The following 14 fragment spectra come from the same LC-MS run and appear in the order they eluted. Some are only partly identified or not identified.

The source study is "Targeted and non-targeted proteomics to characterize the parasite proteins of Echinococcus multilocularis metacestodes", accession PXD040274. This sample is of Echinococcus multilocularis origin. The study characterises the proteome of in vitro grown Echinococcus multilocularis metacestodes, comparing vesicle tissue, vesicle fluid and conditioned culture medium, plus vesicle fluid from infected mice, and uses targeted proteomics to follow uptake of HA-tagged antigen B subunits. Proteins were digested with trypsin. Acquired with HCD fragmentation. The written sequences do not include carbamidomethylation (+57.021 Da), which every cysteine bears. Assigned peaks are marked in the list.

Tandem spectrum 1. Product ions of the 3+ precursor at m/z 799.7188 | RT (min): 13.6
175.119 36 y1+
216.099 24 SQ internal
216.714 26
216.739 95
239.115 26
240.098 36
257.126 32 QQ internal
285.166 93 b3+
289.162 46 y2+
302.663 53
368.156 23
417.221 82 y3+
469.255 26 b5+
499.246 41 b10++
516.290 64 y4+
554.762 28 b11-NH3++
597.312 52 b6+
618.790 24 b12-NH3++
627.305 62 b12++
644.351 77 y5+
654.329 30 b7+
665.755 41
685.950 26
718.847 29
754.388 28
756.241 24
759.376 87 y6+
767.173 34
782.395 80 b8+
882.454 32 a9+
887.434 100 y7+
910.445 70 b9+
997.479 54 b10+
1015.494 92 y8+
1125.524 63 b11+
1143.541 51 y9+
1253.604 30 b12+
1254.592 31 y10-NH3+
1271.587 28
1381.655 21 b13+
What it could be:
  GARPSQGQQSQQQQQDQVQNR as its M+1 isotope [very strong, 99%]

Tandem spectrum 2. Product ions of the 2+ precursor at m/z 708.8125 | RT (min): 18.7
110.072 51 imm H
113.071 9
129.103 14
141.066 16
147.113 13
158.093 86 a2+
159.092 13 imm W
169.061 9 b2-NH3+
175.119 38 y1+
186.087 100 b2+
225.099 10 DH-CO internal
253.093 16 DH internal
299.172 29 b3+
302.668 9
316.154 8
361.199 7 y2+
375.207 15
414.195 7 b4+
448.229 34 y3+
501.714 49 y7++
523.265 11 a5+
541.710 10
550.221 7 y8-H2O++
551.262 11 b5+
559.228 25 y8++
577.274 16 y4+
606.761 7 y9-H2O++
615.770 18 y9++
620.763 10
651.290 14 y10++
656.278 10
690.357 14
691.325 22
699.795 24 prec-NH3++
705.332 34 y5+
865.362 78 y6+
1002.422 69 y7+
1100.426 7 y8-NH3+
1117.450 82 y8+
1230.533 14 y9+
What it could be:
  NAIDHCQESWR as its M+1 isotope [very strong, 99%]

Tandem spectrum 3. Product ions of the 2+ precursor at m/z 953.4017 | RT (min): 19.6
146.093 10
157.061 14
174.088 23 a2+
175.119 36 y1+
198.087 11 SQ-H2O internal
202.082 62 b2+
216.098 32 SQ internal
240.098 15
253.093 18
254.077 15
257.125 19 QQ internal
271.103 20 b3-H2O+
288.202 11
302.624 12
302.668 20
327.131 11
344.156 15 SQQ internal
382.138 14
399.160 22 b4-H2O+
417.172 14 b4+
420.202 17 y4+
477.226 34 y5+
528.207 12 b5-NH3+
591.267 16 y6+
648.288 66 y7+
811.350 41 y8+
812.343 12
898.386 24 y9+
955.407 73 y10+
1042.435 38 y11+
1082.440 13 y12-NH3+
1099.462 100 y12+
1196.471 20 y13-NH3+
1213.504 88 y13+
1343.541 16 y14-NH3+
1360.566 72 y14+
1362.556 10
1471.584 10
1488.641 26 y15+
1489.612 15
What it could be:
  NSSQQFNGSGSYGNGGGMR as its M+1 isotope [very strong, 99%]

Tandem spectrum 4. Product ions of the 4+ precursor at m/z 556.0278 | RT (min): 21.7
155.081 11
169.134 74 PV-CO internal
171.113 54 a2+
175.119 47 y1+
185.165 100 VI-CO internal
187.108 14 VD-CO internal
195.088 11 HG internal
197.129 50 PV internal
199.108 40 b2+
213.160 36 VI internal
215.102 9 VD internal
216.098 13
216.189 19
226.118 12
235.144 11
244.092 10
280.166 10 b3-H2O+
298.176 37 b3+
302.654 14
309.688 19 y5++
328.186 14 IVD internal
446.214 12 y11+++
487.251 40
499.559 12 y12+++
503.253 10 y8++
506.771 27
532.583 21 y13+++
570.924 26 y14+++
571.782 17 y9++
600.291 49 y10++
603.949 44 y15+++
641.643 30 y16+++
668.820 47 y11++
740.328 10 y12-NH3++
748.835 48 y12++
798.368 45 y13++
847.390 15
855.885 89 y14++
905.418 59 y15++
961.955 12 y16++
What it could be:
  TPVIVDVCHGHEEESSIRR as its M+1 isotope [very strong, 99%]

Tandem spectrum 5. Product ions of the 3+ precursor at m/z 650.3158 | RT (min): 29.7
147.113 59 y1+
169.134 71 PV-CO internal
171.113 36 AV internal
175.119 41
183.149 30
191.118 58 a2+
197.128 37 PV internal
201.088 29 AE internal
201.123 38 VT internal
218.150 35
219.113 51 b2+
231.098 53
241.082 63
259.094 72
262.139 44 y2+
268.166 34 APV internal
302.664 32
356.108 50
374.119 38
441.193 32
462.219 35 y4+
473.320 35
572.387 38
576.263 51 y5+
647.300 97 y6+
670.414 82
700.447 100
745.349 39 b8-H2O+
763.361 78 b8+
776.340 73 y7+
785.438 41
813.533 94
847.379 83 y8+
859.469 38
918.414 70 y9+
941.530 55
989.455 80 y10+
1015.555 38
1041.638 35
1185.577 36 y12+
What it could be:
  FASAVTDAPVAAAEANAEDK as its M+1 isotope [very strong, 99%]

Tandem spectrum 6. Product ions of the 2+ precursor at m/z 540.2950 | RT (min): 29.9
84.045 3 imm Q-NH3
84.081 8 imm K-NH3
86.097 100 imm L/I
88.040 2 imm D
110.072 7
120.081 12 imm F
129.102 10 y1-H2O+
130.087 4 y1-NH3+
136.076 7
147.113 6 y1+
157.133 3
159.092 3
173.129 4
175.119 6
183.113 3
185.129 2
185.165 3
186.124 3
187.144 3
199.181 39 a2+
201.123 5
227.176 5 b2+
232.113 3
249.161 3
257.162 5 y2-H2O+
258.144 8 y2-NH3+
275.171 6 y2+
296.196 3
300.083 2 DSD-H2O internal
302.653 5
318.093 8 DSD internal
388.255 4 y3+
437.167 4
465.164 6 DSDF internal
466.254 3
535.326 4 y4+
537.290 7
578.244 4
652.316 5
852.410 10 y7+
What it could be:
  LIDSDFLQK as its M+1 isotope [very strong, 99%]

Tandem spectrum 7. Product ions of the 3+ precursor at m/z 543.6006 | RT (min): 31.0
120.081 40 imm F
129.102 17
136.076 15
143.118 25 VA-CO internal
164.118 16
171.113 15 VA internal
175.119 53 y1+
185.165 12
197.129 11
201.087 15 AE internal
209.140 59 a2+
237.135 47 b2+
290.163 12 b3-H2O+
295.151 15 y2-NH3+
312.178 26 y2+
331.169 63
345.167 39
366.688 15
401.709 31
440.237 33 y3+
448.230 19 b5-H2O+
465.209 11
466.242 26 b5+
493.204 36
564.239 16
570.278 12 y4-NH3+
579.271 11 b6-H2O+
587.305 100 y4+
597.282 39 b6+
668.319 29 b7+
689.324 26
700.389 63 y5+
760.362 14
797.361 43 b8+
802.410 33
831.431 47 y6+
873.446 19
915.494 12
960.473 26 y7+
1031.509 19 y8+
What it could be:
  HVAGTMAEMLFQHR as its M+1 isotope [very strong, 99%]

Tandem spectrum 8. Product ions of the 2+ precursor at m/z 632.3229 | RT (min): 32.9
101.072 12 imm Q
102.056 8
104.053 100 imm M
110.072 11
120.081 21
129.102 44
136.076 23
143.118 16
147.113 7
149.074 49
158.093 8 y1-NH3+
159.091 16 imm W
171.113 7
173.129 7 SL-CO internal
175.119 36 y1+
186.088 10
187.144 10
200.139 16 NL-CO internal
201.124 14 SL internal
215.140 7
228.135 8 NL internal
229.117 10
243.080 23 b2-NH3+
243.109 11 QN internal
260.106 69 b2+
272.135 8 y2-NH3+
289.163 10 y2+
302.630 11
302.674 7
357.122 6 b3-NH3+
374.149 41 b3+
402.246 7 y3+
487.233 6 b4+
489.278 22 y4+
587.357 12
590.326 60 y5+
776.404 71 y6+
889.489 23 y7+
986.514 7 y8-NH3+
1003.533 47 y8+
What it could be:
  MQNLWTSLNR as its M+1 isotope [very strong, 99%]

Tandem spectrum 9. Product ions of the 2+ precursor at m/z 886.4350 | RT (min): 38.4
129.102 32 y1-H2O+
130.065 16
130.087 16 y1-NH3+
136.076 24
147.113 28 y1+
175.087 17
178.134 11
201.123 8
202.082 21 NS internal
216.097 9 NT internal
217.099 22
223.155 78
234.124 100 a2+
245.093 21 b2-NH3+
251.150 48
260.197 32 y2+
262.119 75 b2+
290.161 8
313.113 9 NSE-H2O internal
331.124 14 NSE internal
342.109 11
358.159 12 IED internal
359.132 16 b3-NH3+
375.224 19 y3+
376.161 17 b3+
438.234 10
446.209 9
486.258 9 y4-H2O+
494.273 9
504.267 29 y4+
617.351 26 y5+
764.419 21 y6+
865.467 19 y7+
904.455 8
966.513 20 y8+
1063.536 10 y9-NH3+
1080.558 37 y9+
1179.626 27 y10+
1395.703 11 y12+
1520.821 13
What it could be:
  NFNSEVNTTFIEDLK as its M+1 isotope [very strong, 99%]

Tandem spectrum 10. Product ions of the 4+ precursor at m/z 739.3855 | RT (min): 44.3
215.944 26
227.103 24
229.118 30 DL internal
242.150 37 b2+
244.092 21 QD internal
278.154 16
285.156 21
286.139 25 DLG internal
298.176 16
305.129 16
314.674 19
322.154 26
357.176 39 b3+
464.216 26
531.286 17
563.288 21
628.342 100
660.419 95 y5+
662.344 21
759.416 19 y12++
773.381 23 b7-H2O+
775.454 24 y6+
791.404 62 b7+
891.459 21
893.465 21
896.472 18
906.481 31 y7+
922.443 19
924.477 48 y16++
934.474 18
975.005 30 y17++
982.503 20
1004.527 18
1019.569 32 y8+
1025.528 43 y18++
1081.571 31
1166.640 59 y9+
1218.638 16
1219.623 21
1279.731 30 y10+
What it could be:
  LQDLGYTITTGGTDTHLFLMDFRPLK as its M+1 isotope [very strong, 99%]

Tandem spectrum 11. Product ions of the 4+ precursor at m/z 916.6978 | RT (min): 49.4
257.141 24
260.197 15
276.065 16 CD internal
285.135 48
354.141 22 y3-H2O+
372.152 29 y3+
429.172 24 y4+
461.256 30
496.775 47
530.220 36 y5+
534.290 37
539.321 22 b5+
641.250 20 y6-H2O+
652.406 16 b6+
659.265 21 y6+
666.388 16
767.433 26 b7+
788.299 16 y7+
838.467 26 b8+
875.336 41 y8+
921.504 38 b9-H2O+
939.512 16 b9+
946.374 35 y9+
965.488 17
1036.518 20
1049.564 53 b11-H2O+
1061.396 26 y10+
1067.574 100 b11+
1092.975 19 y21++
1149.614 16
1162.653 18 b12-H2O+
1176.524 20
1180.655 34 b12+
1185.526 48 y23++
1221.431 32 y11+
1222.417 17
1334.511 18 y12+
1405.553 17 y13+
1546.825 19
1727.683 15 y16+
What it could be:
  TPINLLDATAGLIGQTSGIVHNAALCDASEETGHTD as its M+1 isotope [very strong, 99%]

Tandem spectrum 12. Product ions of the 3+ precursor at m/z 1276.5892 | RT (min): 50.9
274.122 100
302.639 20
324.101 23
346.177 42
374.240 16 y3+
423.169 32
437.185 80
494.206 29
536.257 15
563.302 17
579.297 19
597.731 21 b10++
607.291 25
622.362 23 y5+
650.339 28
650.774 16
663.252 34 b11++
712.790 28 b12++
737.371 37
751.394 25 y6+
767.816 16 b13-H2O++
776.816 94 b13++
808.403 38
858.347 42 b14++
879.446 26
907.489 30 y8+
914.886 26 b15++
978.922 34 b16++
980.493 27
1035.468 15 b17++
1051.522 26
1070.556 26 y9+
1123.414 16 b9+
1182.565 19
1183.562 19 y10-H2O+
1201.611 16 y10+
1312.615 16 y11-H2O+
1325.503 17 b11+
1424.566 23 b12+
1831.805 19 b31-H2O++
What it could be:
  DHHDMSREDAMVQYLQIAQDLEMYGVETFNIK as its M+1 isotope [strong, 90%]

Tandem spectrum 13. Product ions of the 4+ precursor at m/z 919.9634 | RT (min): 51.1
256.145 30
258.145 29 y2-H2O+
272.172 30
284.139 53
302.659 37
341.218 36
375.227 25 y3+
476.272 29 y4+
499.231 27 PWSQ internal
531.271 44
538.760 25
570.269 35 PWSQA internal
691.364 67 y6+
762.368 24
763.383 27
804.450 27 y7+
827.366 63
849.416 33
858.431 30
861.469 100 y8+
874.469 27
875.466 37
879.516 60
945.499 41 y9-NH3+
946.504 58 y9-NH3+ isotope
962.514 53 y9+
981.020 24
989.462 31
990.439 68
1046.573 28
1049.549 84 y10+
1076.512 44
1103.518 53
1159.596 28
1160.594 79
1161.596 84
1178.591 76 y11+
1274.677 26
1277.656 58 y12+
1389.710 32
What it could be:
  ITVFQEM[+15.9949]SASAIPWSQAGAEYIVESTGINTTVEK as its M+3 isotope [moderate, 70%]
  ITVFQEMSASAIPW[+15.9949]SQAGAEYIVESTGINTTVEK as its M+3 isotope [very weak, 15%]
  another sequence or form [very weak, 15%]

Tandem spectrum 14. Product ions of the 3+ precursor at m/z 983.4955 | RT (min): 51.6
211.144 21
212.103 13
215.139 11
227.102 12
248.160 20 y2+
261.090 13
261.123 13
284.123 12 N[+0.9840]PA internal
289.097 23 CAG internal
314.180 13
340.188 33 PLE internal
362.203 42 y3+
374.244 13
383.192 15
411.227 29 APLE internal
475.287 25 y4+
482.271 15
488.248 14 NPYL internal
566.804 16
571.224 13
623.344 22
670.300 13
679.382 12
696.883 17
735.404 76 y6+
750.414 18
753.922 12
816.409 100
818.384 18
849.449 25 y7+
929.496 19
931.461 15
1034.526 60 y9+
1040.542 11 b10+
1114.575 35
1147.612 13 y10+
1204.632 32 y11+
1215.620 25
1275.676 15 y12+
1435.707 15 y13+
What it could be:
  AKN[+0.9840]PAPLEAFMELVCAGLGQNPYLNTK as its M+1 isotope [moderate, 75%]
  AKNPAPLEAFMELVCAGLGQNPYLNTK as its M+2 isotope [very weak, 15%]